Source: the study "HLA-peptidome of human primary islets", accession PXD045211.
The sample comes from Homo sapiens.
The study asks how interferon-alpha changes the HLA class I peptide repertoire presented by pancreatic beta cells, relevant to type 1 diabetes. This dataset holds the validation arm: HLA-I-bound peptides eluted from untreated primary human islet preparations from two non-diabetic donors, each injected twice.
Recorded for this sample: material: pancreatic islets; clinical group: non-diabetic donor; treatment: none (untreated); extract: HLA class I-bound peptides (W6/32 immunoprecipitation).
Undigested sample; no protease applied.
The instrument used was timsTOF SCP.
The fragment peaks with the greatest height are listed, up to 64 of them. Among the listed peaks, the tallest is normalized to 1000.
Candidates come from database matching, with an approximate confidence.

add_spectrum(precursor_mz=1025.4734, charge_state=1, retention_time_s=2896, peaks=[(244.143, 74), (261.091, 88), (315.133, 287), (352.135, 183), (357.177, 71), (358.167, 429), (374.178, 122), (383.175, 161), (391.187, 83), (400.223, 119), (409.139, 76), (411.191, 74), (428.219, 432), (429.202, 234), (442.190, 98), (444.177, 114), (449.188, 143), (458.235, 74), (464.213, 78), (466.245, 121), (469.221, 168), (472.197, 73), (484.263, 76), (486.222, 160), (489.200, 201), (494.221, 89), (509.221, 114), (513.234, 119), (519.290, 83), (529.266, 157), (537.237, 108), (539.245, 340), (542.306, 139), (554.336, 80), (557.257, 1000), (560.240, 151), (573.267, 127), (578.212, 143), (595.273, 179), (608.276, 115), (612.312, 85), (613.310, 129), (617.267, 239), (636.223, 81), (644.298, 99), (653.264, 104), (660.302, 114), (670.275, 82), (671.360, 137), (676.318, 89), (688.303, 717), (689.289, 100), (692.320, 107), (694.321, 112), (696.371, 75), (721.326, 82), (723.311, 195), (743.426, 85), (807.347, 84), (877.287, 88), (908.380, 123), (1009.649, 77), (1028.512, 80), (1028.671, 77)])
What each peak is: y4 = 469.221, b3 = 315.133, b4 = 428.219, b5 = 557.257, b6 = 688.303, b8 = 908.380, b4-17 = 411.191, b5-18 = 539.245, b6-18 = 670.275, a4 = 400.223, a5 = 529.266, a6 = 660.302, int(MYG) = 352.135, int(QDL) = 357.177, int(DLE) = 358.167, int(LEM) = 374.178, int(QDLE) = 486.222, int(DLEM) = 489.200, int(LEMY) = 537.237
Sequence: AQDLEMYGV 0.99
Modifications: none | Elemental formula: C44H68N10O16S | Calculated monoisotopic mass: 1024.4535 Da | Mass error: +12.3 ppm | Bond coverage: 5 of 8 | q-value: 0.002 | Residues whose order the peaks leave open: A1-D3, Y7-G8